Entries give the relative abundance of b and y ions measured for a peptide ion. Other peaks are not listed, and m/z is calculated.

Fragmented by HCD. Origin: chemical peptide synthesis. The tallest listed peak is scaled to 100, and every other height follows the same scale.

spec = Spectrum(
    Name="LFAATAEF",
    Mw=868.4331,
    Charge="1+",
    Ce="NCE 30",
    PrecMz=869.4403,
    peak_list={
    261.160: (79, "b2"),
    332.197: (100, "b3"),
    403.234: (20, "b4"),
    504.282: (22, "b5"),
    575.319: (13, "b6")
}
)

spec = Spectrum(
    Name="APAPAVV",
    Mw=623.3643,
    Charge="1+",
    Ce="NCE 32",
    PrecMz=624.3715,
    peak_list={
    169.097: (64, "b2"),
    217.155: (22, "y2"),
    240.134: (28, "b3"),
    288.192: (4, "y3"),
    337.187: (18, "b4"),
    385.245: (100, "y4"),
    408.224: (23, "b5"),
    456.282: (8, "y5"),
    507.293: (32, "b6"),
    553.334: (9, "y6")
}
)

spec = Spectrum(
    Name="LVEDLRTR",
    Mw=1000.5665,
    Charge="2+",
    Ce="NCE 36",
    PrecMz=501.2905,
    peak_list={
    175.119: (18, "y1"),
    213.160: (19, "b2"),
    273.180: (100, "y4(2+)"),
    276.167: (9, "y2"),
    330.693: (18, "y5(2+)"),
    342.202: (1, "b3"),
    395.214: (13, "y6(2+)"),
    432.268: (2, "y3"),
    444.749: (26, "y7(2+)"),
    457.229: (3, "b4"),
    545.352: (12, "y4"),
    660.379: (6, "y5"),
    726.414: (4, "b6"),
    789.421: (15, "y6"),
    827.462: (3, "b7"),
    888.490: (4, "y7")
}
)

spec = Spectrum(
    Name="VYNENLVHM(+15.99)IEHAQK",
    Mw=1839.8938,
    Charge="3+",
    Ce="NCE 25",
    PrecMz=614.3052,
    peak_list={
    263.139: (15, "b2"),
    346.208: (1, "y3"),
    377.182: (1, "b3"),
    483.267: (1, "y4"),
    505.248: (4, "y8(2+)"),
    554.782: (4, "y9(2+)"),
    612.310: (1, "y5"),
    668.346: (9, "y11(2+)"),
    725.394: (1, "y6"),
    732.867: (10, "y12(2+)"),
    789.888: (100, "y13(2+)"),
    871.420: (42, "y14(2+)"),
    872.429: (8, "y7"),
    1009.488: (7, "y8")
}
)

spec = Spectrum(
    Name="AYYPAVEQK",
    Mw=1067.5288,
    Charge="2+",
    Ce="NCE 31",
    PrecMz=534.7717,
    peak_list={
    147.113: (2, "y1"),
    235.108: (38, "b2"),
    275.171: (8, "y2"),
    336.190: (34, "y6(2+)"),
    398.171: (2, "b3"),
    404.214: (7, "y3"),
    417.721: (13, "y7(2+)"),
    503.282: (9, "y4"),
    574.320: (13, "y5"),
    671.372: (100, "y6"),
    834.436: (26, "y7")
}
)

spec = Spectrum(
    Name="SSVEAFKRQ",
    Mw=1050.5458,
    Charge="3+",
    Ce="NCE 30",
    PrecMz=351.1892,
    peak_list={
    147.076: (54, "y1"),
    175.071: (21, "b2"),
    289.674: (11, "y4(2+)"),
    303.178: (22, "y2"),
    325.193: (37, "y5(2+)"),
    389.714: (49, "y6(2+)"),
    431.272: (35, "y3"),
    439.248: (37, "y7(2+)"),
    482.764: (24, "y8(2+)"),
    578.341: (47, "y4"),
    649.378: (93, "y5"),
    778.421: (100, "y6")
}
)

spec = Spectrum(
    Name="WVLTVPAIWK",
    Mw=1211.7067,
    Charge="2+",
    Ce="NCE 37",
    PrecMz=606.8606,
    peak_list={
    147.113: (7, "y1"),
    286.155: (42, "b2"),
    307.687: (2, "y5(2+)"),
    333.192: (62, "y2"),
    399.239: (3, "b3"),
    446.276: (17, "y3"),
    464.287: (12, "y8(2+)"),
    500.287: (1, "b4"),
    517.313: (5, "y4"),
    614.366: (100, "y5"),
    713.434: (11, "y6"),
    814.482: (13, "y7"),
    927.566: (24, "y8"),
    1026.635: (5, "y9")
}
)

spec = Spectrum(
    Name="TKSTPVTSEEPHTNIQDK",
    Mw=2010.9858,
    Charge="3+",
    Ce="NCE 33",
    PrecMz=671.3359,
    peak_list={
    147.113: (24, "y1"),
    230.150: (75, "b2"),
    258.145: (3, "b5(2+)"),
    262.140: (31, "y2"),
    317.182: (25, "b3"),
    358.203: (2, "b7(2+)"),
    390.198: (15, "y3"),
    418.230: (19, "b4"),
    428.220: (17, "y7(2+)"),
    476.746: (37, "y8(2+)"),
    503.282: (10, "y4"),
    605.789: (5, "y10(2+)"),
    614.351: (2, "b6"),
    617.325: (20, "y5"),
    647.817: (2, "b12(2+)"),
    649.305: (10, "y11(2+)"),
    699.828: (40, "y12(2+)"),
    715.398: (3, "b7"),
    718.373: (43, "y6"),
    749.363: (13, "y13(2+)"),
    755.363: (3, "b14(2+)"),
    797.889: (90, "y14(2+)"),
    848.413: (10, "y15(2+)"),
    855.432: (18, "y7"),
    891.929: (13, "y16(2+)"),
    931.473: (4, "b9"),
    952.485: (100, "y8"),
    1060.516: (6, "b10"),
    1081.527: (15, "y9"),
    1210.570: (12, "y10"),
    1297.602: (27, "y11"),
    1398.650: (41, "y12"),
    1497.718: (8, "y13"),
    1594.771: (5, "y14")
}
)

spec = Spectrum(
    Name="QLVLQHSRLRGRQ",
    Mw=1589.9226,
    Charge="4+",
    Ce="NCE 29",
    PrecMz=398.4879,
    peak_list={
    147.076: (5, "y1"),
    242.150: (3, "b2"),
    315.196: (1, "y5(2+)"),
    337.197: (11, "y8(3+)"),
    360.199: (2, "y3"),
    379.883: (29, "y9(3+)"),
    417.578: (96, "y10(3+)"),
    436.762: (2, "y7(2+)"),
    450.601: (100, "y11(3+)"),
    482.292: (5, "b12(3+)"),
    488.295: (17, "y12(3+)"),
    505.292: (7, "y8(2+)"),
    569.321: (4, "y9(2+)"),
    625.863: (3, "y10(2+)")
}
)

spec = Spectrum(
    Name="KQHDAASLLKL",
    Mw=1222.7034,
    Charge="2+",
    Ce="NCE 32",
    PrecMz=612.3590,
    peak_list={
    132.102: (8, "y1"),
    257.161: (9, "b2"),
    260.197: (64, "y2"),
    426.222: (17, "b8(2+)"),
    509.247: (8, "b4"),
    546.812: (9, "b10(2+)"),
    830.498: (16, "y8"),
    851.437: (55, "b8"),
    964.521: (100, "b9"),
    967.557: (37, "y9")
}
)

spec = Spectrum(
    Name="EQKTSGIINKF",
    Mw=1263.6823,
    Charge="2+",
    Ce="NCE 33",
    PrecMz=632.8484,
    peak_list={
    166.086: (26, "y1"),
    258.108: (38, "b2"),
    294.181: (100, "y2"),
    408.224: (77, "y3"),
    504.298: (47, "y9(2+)"),
    521.308: (42, "y4"),
    550.309: (15, "b10(2+)"),
    568.327: (8, "y10(2+)"),
    574.283: (10, "b5"),
    634.392: (7, "y5"),
    691.414: (15, "y6"),
    744.389: (27, "b7"),
    778.446: (48, "y7"),
    857.473: (19, "b8"),
    879.493: (81, "y8"),
    971.516: (16, "b9"),
    1007.588: (58, "y9")
}
)

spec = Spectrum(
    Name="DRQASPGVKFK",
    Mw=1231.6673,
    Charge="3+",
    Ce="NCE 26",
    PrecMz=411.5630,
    peak_list={
    147.113: (4, "y1"),
    200.601: (4, "b3(2+)"),
    236.119: (9, "b4(2+)"),
    261.176: (2, "y4(2+)"),
    272.135: (4, "b2"),
    279.635: (28, "b5(2+)"),
    294.181: (7, "y2"),
    328.162: (1, "b6(2+)"),
    338.213: (100, "y6(2+)"),
    356.672: (3, "b7(2+)"),
    381.729: (7, "y7(2+)"),
    400.194: (26, "b3"),
    422.276: (11, "y3"),
    471.231: (57, "b4"),
    521.345: (6, "y4"),
    543.788: (3, "b10(2+)"),
    558.263: (54, "b5"),
    578.366: (27, "y5"),
    675.419: (53, "y6"),
    712.337: (4, "b7"),
    762.451: (2, "y7"),
    811.406: (2, "b8")
}
)

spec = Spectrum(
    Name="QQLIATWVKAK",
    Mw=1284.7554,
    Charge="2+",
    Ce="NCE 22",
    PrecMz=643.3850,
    peak_list={
    257.124: (40, "b2"),
    370.208: (40, "b3"),
    732.440: (40, "y6"),
    803.477: (100, "y7"),
    916.561: (60, "y8"),
    1029.646: (60, "y9")
}
)

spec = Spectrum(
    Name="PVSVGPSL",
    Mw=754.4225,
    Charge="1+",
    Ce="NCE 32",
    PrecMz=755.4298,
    peak_list={
    132.102: (1, "y1"),
    197.128: (32, "b2"),
    219.134: (11, "y2"),
    284.160: (77, "b3"),
    316.187: (100, "y3"),
    373.208: (89, "y4"),
    383.229: (29, "b4"),
    440.250: (32, "b5"),
    472.277: (36, "y5"),
    537.303: (5, "b6"),
    559.309: (10, "y6"),
    624.335: (10, "b7")
}
)